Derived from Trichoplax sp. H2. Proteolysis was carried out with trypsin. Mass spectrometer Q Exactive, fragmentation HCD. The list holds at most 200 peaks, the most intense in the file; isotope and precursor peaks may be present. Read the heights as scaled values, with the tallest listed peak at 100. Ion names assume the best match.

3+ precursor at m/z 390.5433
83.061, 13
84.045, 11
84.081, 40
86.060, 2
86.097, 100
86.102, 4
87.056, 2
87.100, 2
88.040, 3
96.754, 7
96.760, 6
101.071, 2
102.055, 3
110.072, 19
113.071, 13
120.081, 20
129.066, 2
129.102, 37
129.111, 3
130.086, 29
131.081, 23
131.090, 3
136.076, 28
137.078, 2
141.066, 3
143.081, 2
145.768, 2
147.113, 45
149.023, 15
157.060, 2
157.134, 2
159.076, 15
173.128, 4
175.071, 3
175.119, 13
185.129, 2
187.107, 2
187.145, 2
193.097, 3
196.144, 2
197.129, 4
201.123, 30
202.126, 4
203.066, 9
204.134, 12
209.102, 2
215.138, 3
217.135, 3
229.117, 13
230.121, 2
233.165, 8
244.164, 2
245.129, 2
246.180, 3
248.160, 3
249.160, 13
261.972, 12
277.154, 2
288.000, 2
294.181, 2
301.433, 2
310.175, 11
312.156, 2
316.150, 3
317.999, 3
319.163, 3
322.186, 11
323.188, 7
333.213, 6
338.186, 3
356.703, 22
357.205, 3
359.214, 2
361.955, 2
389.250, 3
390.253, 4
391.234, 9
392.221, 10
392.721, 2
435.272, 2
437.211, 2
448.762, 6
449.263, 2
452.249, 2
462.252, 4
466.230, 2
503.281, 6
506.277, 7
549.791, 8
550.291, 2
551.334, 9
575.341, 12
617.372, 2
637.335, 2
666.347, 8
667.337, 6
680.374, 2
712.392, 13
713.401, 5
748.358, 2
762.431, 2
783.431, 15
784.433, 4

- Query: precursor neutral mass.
  Mass (neutral) 1168.608 Da, computed as (m/z − 1.00728) × 3.

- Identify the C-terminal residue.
  K, that is, lysine.

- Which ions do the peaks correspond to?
  147.113 y1, 246.180 y2, 333.213 y3, 462.252 y4, 575.341 y5, 712.392 y6, 356.703 y6^2+, 783.431 y7, 392.221 y7^2+, 448.762 y8^2+, 506.277 y9^2+, 549.791 y10^2+, 159.076 b2, 129.102 y1-H2O, 130.086 y1-NH3, 141.066 b2-H2O, 131.081 a2, 157.134 LA-CO internal, 175.071 SD-CO internal, 185.129 LA internal, 187.107 SV internal, 201.123 DL-CO internal, 203.066 SD internal, 209.102 AH internal, 229.117 DL internal, 316.150 SDL internal, 322.186 LAH internal, 435.272 LAHL internal, 437.211 DLAH internal, 84.045 imm(E-H2O), 84.081 imm(K-NH3), 86.097 imm(L/I), 88.040 imm(D), 102.055 imm(E), 110.072 imm(H), 87.100 imm(L/I) isotope, 131.090 y1-NH3 isotope, 202.126 DL-CO internal isotope, 230.121 DL internal isotope, 357.205 y6^2+ isotope, 392.721 y7^2+ isotope, 449.263 y8^2+ isotope, 550.291 y10^2+ isotope, 713.401 y6 isotope, 784.433 y7 isotope

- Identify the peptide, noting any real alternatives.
  ASDLAHLESVK, 99%

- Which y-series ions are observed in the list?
  y1, y2, y3, y4, y5, y6, y7, y8, y9 and y10.

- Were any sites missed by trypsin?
  No missed sites.